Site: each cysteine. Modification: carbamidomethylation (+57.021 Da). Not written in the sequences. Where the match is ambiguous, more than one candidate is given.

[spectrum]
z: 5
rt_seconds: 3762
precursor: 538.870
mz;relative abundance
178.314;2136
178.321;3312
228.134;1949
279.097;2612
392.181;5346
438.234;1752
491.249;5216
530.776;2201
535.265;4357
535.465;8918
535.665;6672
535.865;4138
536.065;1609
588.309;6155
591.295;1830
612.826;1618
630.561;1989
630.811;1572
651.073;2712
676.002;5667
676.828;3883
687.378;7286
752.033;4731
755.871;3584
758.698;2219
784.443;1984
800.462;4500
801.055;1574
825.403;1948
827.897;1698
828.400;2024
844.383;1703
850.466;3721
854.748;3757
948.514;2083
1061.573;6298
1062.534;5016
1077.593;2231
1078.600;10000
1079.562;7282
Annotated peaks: 591.295 -> z11++ | 676.828 -> z13++ +NG | 844.383 -> z16++ +YGD | 676.002 -> z19+++ +KPL | 752.033 -> z21+++ +MP | 801.055 -> z22+++ +F | 438.234 -> c4 | 612.826 -> c11++ | 755.871 -> c14++ +DNG | 827.897 -> c16++ +SG | 758.698 -> c21+++ | 825.403 -> c23+++ +SI | 535.265 -> precursor-H2O^5 | 535.465 -> precursor-NH3^5 | 535.665 -> precursor-NH3^5 isotope | 535.865 -> precursor-NH3^5 2nd isotope | 536.065 -> precursor-NH3^5 3rd isotope | 828.400 -> c16++ isotope
Ranking:
1. TATFMPKPLYGDNGSGM(+15.99)HVHVSISK [90%]
Mods: oxidation on M17
Monoisotopic mass: 2689.2992 Da
Matched intensity: 40%
Backbone bonds with an ion: 10 of 24
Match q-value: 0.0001
Neutral mass: 2689.314 Da
Stretches of unproven order: T1-T3, M5-P6, K7-L9, Y10-G11, N13-G14, S15-G16, M17-V21, S22-I23, S24-K25

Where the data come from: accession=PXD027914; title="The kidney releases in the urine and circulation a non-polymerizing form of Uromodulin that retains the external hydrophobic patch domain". Recorded for this sample: organism: Homo sapiens; method: Orbitrap Fusion Lumos, trypsin digest, EThcD. Digestion protease: trypsin. Fragmentation was carried out by EThcD.